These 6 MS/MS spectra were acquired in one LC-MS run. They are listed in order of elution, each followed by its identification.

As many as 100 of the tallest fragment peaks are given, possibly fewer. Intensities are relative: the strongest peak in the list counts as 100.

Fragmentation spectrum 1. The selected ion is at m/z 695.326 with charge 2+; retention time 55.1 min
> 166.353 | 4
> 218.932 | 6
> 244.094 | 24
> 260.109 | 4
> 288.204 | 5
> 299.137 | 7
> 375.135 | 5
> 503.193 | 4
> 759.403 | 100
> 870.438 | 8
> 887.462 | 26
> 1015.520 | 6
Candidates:
#1 AGDMQQPSSAELR (fairly high, 90%)
Backbone bonds with an ion: 5 of 12 | Precursor neutral mass: 1388.637 Da
Peaks accounted for:
ion	m/z
y7	759.403
y8	887.462
b3	244.094
y8-NH3	870.438
y9	1015.520
b4	375.135
y2	288.204
b5	503.193
internal MQ	260.109

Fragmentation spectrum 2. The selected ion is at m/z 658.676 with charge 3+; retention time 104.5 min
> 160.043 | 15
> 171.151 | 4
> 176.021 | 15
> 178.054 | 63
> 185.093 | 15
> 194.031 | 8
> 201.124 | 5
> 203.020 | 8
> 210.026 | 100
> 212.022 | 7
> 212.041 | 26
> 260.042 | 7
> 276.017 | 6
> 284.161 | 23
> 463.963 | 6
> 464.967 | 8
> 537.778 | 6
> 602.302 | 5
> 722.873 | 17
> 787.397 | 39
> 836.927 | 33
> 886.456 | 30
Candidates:
#1 TTVVEQLEAQNREMVAR (fairly high, 90%)
Backbone bonds with an ion: 6 of 16 | Precursor neutral mass: 1973.006 Da
Peaks accounted for:
ion	m/z
y13 2+	787.397
y14 2+	836.927
y15 2+	886.456
b3-H2O	284.161
y12 2+	722.873
b2-H2O	185.093
y9 2+	537.778
y10 2+	602.302

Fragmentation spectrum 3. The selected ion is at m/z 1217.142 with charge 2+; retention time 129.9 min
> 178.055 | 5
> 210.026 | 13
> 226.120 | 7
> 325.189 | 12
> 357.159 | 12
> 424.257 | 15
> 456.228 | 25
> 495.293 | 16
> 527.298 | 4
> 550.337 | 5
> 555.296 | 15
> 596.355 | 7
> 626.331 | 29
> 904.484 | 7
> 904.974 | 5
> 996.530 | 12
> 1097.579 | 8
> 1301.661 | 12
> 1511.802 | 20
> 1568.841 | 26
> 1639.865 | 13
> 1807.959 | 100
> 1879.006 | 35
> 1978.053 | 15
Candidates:
#1 MPQVVAPAAGPIGFTPMATPGVAPR (fairly high, 90%)
Backbone bonds with an ion: 11 of 24 | Precursor neutral mass: 2432.269 Da
Peaks accounted for:
ion	m/z
y19	1807.959
y20	1879.006
b6	626.331
y16	1568.841
b4	456.228
y15	1511.802
internal PQVVA	495.293
b5	555.296
internal PQVV	424.257
y21	1978.053
y17	1639.865
y10	996.530
internal PQV	325.189
y13	1301.661
b3	357.159
y11	1097.579
y6	596.355
y19 2+	904.484
internal PQ	226.120
a5	527.298

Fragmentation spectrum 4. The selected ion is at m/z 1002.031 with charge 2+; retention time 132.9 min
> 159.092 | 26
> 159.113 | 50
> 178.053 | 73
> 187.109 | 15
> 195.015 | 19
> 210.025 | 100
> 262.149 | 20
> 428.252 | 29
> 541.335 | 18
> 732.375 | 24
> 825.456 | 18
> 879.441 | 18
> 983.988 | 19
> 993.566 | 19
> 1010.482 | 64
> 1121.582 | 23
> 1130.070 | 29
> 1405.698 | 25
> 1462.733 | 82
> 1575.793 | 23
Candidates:
#1 KALDLGPQGIMFPMIESR (fairly high, 90%)
Backbone bonds with an ion: 7 of 17 | Precursor neutral mass: 2002.047 Da
Peaks accounted for:
ion	m/z
y13	1462.733
y8	1010.482
b4	428.252
y12	1405.698
y6	732.375
y14	1575.793
y2	262.149
b10	993.566
y7	879.441
b5	541.335

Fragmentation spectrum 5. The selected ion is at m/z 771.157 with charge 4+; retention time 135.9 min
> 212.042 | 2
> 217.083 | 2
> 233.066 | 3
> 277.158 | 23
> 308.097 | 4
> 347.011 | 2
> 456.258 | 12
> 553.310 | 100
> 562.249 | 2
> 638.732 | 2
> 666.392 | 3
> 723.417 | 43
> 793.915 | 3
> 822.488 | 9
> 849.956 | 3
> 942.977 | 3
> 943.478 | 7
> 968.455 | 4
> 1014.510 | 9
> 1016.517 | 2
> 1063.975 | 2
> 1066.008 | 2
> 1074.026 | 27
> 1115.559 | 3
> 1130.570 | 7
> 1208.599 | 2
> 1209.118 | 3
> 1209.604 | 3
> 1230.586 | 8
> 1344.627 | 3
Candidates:
#1 VLQGEREMATDNKLLGEFDLVGIPPSPR (high, 99%)
Backbone bonds with an ion: 14 of 27 | Precursor neutral mass: 3080.599 Da
Peaks accounted for:
ion	m/z
y5	553.310
y7	723.417
b19 2+	1074.026
y5 2+	277.158
y4	456.258
y8	822.488
b9	1014.510
b11	1230.586
b20 2+	1130.570
b8	943.478
b10	1115.559
b15 2+	849.956
b12	1344.627
y6	666.392
b17 2+	942.977
b18 2+	1016.517
b22 2+	1208.599
internal TD	217.083

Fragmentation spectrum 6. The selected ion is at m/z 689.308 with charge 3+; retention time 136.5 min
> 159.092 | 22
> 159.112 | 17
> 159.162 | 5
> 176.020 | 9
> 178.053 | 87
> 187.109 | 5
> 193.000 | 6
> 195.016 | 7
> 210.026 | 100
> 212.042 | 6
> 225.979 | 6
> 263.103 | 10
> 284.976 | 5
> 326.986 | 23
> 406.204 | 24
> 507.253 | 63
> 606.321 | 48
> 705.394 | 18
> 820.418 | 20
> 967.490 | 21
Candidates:
#1 TSWFSC(cam)C(cam)GLFDVVTGSSR (fairly high, 90%)
Backbone bonds with an ion: 6 of 17 | Precursor neutral mass: 2064.902 Da
Peaks accounted for:
ion	m/z
y5	507.253
y6	606.321
y4	406.204
imm W	159.092
y9	967.490
y8	820.418
y7	705.394
internal FD	263.103

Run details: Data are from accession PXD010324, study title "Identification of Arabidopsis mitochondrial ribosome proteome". The material is from Arabidopsis thaliana. The study defines the protein composition of the Arabidopsis mitochondrial ribosome. Mitoribosomes were immunopurified from flower mitochondria of an rPPR1-HA line under different KCl concentrations, in triplicate. Monosomes from wild-type cell-culture mitochondria were also separated on sucrose gradients. Conditions of this sample: material: purified mitochondria from flowers; dose: 100 mM KCl. The enzyme used for digestion was trypsin. Measurements were performed with Q Exactive as the instrument.